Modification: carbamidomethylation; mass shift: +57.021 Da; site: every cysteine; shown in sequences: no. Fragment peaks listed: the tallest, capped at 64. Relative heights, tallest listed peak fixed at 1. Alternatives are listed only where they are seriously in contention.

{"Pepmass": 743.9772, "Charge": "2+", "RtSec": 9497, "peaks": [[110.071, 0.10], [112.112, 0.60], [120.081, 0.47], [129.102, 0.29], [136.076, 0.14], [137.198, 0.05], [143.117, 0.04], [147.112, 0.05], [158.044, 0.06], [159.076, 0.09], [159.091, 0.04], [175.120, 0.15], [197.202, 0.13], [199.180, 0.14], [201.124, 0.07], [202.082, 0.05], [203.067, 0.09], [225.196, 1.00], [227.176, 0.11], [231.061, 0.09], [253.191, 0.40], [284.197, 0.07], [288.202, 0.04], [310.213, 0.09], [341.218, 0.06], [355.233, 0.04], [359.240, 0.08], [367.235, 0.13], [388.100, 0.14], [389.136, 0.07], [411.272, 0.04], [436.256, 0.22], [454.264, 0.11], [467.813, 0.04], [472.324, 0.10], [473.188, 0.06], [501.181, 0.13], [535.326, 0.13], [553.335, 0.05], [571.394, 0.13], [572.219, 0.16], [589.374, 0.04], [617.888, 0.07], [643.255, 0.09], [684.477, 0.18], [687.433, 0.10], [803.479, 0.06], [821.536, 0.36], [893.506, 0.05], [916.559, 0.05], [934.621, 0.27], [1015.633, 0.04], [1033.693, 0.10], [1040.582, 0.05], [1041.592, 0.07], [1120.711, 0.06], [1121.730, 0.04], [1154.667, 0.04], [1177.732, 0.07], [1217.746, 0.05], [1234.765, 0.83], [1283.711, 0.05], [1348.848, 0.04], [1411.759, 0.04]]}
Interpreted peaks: 175.120 = y(1) +R, 288.202 = y(2) +L, 359.240 = y(3) +A, 472.324 = y(4) +L, 571.394 = y(5) +V, 684.477 = y(6) +L, 821.536 = y(7) +H, 411.272 = y(7)^2, 934.621 = y(8) +L, 467.813 = y(8)^2, 1033.693 = y(9) +V, 1120.711 = y(10) +S, 1177.732 = y(11) +G, 589.374 = y(11)^2, 1234.765 = y(12) +G, 617.888 = y(12)^2, 253.191 = b(2) +[Delta:H(2)C(2)]-IL, 310.213 = b(3) +G, 367.235 = b(4) +G, 454.264 = b(5) +S, 553.335 = b(6) +V, 803.479 = b(8) +LH, 916.559 = b(9) +L, 1015.633 = b(10) +V, 1217.746 = y(12)-NH3, 436.256 = b(5)-H2O, 535.326 = b(6)-H2O, 112.112 = a(1), 225.196 = a(2), 202.082 = int. GGS, 284.197 = int. VLA, 110.071 = imm. H
Call: [Delta:H(2)C(2)]-ILGGSVLHLVLALR 40%
Neutral mass: 1485.940 Da

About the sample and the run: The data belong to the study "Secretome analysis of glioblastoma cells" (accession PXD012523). Sample: Homo sapiens. The study asks which proteins glioblastoma cells secrete under hypoxia in a PERK-dependent way. Conditioned serum-free media from LN308 cells were collected after 72 h under hypoxia or normoxia, with or without the PERK inhibitor GSK2606414, and analysed by label-free shotgun proteomics. Sample conditions: strain: LN308 glioblastoma cell line; material: conditioned medium (secretome); medium: serum-free DMEM; extract: ethanol-precipitated proteins, tryptic digest. Peptides were produced with trypsin as the protease. Spectra from Q Exactive, fragmentation method HCD.